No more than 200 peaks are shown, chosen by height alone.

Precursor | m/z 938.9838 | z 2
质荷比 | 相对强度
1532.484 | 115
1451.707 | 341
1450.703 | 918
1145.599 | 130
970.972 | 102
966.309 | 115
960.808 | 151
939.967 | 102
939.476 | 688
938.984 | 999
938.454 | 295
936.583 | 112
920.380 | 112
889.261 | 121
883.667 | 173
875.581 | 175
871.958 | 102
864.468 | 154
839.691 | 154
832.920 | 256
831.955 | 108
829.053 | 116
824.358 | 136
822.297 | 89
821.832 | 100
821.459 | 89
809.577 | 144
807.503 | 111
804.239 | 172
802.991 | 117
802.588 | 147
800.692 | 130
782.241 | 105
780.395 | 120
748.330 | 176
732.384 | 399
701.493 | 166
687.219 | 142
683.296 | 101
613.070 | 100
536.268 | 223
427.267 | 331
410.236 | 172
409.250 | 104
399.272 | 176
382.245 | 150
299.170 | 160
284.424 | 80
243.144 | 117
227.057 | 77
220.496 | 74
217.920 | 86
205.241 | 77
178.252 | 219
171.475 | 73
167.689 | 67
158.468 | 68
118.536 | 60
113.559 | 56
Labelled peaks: precursor^2 938.984, y15 1450.703, y7 732.384, y15 iso1 1451.707, b4 427.267, y5 536.268, a4 399.272, b4-NH3 410.236, internal-NAL 299.170, b2 243.144, b4-H2O 409.250
What it could be:
1) KNALPSSTSTSAPVSSTNK, possible, 60%

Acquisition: The sample: organism: Saccharomyces cerevisiae. Enzyme used for proteolysis: trypsin. Fragmentation mode: HCD.